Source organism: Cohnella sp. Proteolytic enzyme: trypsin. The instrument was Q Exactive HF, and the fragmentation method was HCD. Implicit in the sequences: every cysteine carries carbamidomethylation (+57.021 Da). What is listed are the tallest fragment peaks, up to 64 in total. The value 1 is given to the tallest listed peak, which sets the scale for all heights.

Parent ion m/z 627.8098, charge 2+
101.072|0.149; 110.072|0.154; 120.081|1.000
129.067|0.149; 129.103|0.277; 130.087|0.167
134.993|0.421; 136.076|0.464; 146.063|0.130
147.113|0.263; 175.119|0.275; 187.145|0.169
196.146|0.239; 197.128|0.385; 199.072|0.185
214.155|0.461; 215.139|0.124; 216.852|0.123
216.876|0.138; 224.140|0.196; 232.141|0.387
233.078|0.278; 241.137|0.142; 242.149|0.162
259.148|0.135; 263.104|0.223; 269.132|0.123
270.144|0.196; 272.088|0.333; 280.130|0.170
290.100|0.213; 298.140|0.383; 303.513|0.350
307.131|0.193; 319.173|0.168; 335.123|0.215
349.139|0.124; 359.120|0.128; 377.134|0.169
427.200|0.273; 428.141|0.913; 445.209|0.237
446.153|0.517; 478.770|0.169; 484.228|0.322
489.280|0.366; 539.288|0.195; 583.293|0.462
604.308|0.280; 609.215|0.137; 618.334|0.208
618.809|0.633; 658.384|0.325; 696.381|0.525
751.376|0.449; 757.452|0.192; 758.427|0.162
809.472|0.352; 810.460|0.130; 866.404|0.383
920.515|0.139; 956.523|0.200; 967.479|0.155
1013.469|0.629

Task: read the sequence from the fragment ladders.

For precursor m/z 627.8098 and charge 2+: neutral mass 1253.605 Da.

The y ladder begins at 19.018 (water plus a proton) and is read from the C-terminus:
y1 175.119: +156.101 = R
y2 232.141: +57.022 = G
y3 319.173: +87.032 = S
y5 489.280: +170.107 = a mass that would fit A + V, or G + L/I
y6 604.308: +115.028 = D
y7 751.376: +147.068 = F
y8 866.404: +115.028 = D
y9 1013.469: +147.065 = F
Difference between MH+ and the last y ion: 241.14 = a mass that would fit L/I + Q

The steps fix [241.14]FDFD[170.107]SGR, where a mass stands for residues that they leave open.

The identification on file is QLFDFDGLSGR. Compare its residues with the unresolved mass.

241.14: QL, 241.143 by calculation
170.107: GL, 170.106 by calculation
Total: 1253.604 Da calculated, 1253.605 Da from the precursor.

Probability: 99%
Labelled peaks:
a1 101.072
immonium F 120.081
y1 175.119
a2 214.155
b2-H2O 224.140
y2 232.141
b2 242.149
y3 319.173
y5 489.280
y6 604.308
precursor-H2O++ 618.809
y7 751.376
y8 866.404
y9 1013.469